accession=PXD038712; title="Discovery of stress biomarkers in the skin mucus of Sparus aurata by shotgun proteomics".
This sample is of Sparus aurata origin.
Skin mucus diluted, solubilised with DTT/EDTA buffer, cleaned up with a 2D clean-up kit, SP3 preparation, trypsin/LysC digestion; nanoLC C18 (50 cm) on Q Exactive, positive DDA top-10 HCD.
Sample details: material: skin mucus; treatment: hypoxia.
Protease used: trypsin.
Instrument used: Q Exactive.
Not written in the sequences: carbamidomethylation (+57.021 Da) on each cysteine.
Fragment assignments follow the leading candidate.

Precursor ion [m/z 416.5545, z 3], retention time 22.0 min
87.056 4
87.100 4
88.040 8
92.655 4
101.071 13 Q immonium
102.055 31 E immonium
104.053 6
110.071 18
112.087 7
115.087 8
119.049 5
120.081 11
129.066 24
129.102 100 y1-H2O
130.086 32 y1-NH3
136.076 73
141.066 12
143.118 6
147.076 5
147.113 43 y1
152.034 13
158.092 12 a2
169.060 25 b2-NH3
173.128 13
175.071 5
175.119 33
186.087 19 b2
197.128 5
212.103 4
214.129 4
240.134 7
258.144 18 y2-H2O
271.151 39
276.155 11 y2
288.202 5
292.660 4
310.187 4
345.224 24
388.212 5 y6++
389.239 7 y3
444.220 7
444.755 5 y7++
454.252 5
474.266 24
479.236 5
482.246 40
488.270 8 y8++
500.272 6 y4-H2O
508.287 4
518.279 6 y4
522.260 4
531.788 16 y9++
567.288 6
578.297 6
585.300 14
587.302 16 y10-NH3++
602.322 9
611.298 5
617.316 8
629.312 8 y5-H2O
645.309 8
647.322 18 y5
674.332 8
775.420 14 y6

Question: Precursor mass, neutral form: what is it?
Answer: Subtract 1.00728 from the m/z and multiply the result by 3: 1246.642 Da.

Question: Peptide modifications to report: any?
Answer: Modifications to report: none.

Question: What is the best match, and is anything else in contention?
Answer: GQSSLKEEIEK
Chance of being right: 0.99
Lower-ranked matches: -

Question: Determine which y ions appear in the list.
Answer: y1, y2, y3, y4, y5, y6, y7, y8 and y9.

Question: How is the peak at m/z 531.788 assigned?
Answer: m/z 531.788 is assigned as y9++, that is, the last 9 residues (SSLKEEIEK), charge 2+.

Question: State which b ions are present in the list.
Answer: b2.